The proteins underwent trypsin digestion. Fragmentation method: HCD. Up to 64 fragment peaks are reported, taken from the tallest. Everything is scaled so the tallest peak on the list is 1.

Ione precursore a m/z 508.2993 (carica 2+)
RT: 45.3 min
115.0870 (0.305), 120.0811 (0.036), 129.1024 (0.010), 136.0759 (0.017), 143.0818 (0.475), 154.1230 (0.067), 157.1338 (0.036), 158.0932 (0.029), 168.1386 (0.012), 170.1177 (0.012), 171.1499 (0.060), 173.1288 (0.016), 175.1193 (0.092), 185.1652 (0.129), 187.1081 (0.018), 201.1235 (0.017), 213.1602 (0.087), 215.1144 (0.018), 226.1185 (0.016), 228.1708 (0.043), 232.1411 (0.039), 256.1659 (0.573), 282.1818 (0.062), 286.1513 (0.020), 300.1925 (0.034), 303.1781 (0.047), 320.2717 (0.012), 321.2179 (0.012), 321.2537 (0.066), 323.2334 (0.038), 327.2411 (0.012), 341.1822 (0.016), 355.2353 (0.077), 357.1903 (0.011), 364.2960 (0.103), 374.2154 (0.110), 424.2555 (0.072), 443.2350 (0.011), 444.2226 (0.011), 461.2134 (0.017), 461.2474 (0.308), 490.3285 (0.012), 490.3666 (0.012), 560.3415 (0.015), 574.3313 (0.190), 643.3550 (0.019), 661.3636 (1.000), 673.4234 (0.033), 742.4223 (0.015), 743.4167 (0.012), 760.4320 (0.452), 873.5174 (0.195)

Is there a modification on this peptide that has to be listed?
Yes, record carbamylation on the N-terminus.

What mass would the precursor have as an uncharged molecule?
1014.584 Da; that is (m/z − 1.00728) times 2.

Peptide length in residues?
Length: 10 residues.

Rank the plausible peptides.
1. [+43.0058]-VLVSLSAAGR	good, 90%

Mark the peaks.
{"661.36": "y7", "256.17": "b2", "143.08": "b1", "760.43": "y8", "461.25": "y5", "115.09": "a1", "873.52": "y9", "574.33": "y6", "185.17": "internal-LV-CO", "374.22": "y4", "175.12": "y1", "213.16": "internal-LV", "355.24": "b3", "424.26": "b4-H2O", "282.18": "internal-LVS-H2O", "303.18": "y3", "228.17": "a2", "232.14": "y2", "300.19": "internal-LVS", "158.09": "y1-NH3", "286.15": "y3-NH3", "643.36": "y7-H2O", "187.11": "internal-VS", "215.11": "y2-NH3", "201.12": "internal-SL", "173.13": "internal-SL-CO", "742.42": "y8-H2O", "327.24": "a3", "444.22": "y5-NH3", "443.24": "y5-H2O", "357.19": "y4-NH3"}

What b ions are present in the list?
b1, b2 and b3.

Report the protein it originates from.
Annexin A4 (Anxa4, P97429), residues 151 to 160.